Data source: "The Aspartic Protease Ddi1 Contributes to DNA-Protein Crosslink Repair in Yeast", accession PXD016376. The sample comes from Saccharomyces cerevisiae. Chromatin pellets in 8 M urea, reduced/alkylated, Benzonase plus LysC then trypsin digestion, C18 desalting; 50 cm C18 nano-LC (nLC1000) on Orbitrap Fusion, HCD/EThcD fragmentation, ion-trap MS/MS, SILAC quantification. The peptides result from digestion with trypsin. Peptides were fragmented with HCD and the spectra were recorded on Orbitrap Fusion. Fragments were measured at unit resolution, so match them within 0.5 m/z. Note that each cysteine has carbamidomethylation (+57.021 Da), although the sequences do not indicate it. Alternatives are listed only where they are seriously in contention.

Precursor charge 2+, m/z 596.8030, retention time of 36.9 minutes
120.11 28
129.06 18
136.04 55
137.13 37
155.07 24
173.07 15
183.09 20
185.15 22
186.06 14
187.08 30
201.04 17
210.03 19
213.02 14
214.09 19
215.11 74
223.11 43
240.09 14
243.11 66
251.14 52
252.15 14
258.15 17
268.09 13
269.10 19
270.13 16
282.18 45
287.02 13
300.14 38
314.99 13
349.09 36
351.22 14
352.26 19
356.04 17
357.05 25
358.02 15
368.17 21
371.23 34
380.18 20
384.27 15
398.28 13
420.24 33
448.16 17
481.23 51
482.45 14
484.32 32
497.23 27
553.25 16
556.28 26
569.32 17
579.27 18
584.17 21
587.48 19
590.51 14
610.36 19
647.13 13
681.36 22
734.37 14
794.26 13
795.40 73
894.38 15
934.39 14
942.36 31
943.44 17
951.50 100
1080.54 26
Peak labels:
y1	155.07
y2	270.13
y3	384.27
y4	481.23
y6	795.40
y7	942.36
b2	251.14
b4	584.17
b3-H2O	380.18
a2	223.11
a4	556.28
b3 or y6 2+	398.28
F immonium	120.11
y7 iso1	943.44
Peptide matches: {"HLFWQPNDK[Label:13C(6)15N(2)]": "99%"}
PTMs: a heavy SILAC label on K9 | Theoretical neutral mass: 1191.5916 Da | Precursor mass error: -0.2 ppm | Precursor neutral mass: 1191.591 Da | Stretches of unproven order: H1-L2